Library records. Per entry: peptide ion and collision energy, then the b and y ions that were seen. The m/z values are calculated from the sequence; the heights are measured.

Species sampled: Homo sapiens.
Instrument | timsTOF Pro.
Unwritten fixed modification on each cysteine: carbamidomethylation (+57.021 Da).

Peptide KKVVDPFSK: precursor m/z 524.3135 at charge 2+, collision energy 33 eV
356.266 <0.301> = b3+
381.213 <0.424> = y3+
455.334 <0.434> = b4+
478.266 <1.000> = y4+
570.361 <0.340> = b5+
593.293 <0.099> = y5+
692.361 <0.301> = y6+
791.430 <0.246> = y7+
814.482 <0.158> = b7+
901.514 <0.271> = b8+
919.525 <0.305> = y8+

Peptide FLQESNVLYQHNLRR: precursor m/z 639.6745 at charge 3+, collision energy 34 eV
493.768 <0.905> = y7++
599.844 <0.736> = y9++
700.381 <0.811> = y11++
764.903 <0.142> = y12++
818.404 <0.081> = b7+
828.932 <1.000> = y13++
885.474 <0.507> = y14++

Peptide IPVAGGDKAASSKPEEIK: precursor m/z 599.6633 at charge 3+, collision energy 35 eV
211.144 <0.861> = b2+
260.197 <0.894> = y2+
310.213 <0.541> = b3+
389.239 <0.295> = y3+
484.264 <0.729> = b11++
530.288 <0.697> = y10++
594.335 <0.746> = y11++
615.335 <0.418> = y5+
651.849 <0.902> = y12++
680.359 <0.631> = y13++
708.870 <0.721> = y14++
738.414 <1.000> = b8+
744.389 <0.484> = y15++
769.396 <0.475> = b16++
793.923 <0.820> = y16++
830.462 <0.705> = y7+
917.494 <0.336> = y8+
988.531 <0.402> = y9+
1059.568 <0.524> = y10+
1487.770 <0.074> = y15+

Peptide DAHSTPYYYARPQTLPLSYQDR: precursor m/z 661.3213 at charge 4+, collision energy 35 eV
290.146 <0.757> = y2+
324.130 <0.586> = b3+
512.210 <0.657> = b5+
581.268 <0.821> = y4+
668.300 <0.493> = y5+
775.855 <0.643> = b13++
781.384 <0.543> = y6+
826.379 <0.707> = b14++
878.437 <0.193> = y7+
882.921 <1.000> = b15++
935.976 <0.693> = y15++

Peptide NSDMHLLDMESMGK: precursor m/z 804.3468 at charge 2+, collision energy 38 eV
335.175 <0.807> = y3+
422.207 <0.500> = y4+
585.209 <0.659> = b5+
682.290 <0.761> = y6+
698.293 <0.818> = b6+
797.317 <0.125> = y7+
811.377 <1.000> = b7+
910.401 <0.352> = y8+
926.404 <0.750> = b8+
1023.485 <0.807> = y9+
1160.544 <0.545> = y10+
1273.519 <0.375> = b11+
1291.584 <0.750> = y11+

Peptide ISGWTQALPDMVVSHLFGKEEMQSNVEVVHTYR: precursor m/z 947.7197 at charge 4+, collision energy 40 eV
576.289 <0.729> = y4+
666.339 <0.721> = y11++
675.357 <0.341> = y5+
744.367 <0.465> = b7+
811.903 <0.488> = b15++
857.452 <0.512> = b8+
903.468 <0.341> = y7+
1002.537 <0.473> = y8+
1116.580 <1.000> = y9+
1152.066 <0.721> = y19++